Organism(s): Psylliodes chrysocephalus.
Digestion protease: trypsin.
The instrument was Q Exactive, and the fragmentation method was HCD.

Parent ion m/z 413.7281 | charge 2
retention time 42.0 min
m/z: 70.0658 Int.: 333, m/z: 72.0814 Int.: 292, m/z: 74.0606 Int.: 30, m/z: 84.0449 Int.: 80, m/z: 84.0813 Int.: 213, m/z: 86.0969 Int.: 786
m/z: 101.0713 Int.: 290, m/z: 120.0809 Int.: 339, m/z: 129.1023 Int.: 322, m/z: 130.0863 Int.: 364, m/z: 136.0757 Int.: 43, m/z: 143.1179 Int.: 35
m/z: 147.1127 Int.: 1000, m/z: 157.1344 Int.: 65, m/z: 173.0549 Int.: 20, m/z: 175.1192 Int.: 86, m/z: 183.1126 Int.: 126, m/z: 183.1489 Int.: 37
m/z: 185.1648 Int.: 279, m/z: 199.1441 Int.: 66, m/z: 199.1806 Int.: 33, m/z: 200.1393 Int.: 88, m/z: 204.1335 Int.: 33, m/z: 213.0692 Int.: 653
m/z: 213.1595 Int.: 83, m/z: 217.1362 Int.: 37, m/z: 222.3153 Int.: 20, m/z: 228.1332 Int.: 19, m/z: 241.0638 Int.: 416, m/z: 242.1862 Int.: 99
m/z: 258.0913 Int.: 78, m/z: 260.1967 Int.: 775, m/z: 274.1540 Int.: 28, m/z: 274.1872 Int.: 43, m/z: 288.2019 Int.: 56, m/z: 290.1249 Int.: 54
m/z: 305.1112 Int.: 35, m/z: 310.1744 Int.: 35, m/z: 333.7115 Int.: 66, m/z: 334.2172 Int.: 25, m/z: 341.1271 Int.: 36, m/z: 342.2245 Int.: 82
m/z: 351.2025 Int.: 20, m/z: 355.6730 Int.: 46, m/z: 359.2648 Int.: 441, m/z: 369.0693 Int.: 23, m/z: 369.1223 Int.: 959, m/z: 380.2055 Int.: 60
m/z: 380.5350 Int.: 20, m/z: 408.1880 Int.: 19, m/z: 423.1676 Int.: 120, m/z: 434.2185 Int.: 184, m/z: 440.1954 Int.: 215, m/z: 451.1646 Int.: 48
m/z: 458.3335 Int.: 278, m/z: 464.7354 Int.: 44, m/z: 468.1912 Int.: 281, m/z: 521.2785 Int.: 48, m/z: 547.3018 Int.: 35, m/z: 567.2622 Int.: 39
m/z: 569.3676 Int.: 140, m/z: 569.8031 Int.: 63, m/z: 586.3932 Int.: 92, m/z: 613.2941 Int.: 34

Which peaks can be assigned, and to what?
y1+ = 147.1127, y2+ = 260.1967, y3+ = 359.2648, y4+ = 458.3335, y5+ = 586.3932, y6++ = 342.2245, b2+ = 241.0638, b3+ = 369.1223, b4+ = 468.1912, b5+ = 567.2622, y1-H2O+ = 129.1023, y1-NH3+ = 130.0863, y2-H2O+ = 242.1862, y5-NH3+ = 569.3676, y6-NH3++ = 333.7115, b4-NH3+ = 451.1646, a2+ = 213.0692, a3+ = 341.1271, a4+ = 440.1954, int(VI-CO) = 185.1648, int(VV) = 199.1441, int(QV-CO) = 200.1393, int(VI) = 213.1595, int(QV) = 228.1332, P immonium = 70.0658, V immonium = 72.0814, Q-NH3 immonium = 84.0449, K-NH3 immonium = 84.0813, L/I immonium = 86.0969, Q immonium = 101.0713

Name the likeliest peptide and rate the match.
1. C[+39.9949]PQVVIK	90%

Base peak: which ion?
The peak at m/z 147.1127 is assigned to y1+, which represents the last residue (K), charge 1+.

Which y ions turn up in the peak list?
y1, y2, y3, y4, y5 and y6.

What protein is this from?
Heterochromatin protein 1 (PSYICH_LOCUS5745, A0A9P0GBQ3), residues 296 to 302 (shared; other genes: 2).